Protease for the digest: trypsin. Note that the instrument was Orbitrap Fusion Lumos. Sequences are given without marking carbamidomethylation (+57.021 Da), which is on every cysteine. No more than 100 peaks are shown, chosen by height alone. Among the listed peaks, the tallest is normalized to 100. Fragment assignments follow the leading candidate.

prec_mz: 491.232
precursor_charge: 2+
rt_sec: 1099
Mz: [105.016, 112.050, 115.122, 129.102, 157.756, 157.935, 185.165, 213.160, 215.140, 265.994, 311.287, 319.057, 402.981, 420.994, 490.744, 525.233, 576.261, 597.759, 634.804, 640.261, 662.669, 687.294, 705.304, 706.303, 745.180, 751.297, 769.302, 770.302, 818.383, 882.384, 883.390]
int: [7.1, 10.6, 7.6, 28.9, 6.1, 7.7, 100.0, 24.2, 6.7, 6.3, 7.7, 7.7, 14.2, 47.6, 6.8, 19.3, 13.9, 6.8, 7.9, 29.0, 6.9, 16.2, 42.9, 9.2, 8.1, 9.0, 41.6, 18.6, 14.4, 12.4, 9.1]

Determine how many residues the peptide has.
Number of residues: 9.

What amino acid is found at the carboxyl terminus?
K, lysine.

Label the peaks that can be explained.
* 185.165 = a2
* 705.304 = y7-CH4SO
* 769.302 = y7
* 640.261 = y6
* 129.102 = y1-H2O
* 213.160 = b2
* 525.233 = y5
* 770.302 = y7 M+1
* 818.383 = y8-CH4SO
* 576.261 = y6-CH4SO
* 882.384 = y8
* 706.303 = y7-CH4SO M+1
* 883.390 = y8 M+1
* 751.297 = y7-H2O

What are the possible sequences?
VLEDSGM[+15.9949]SK (very strong, 99%)

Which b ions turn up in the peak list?
b2.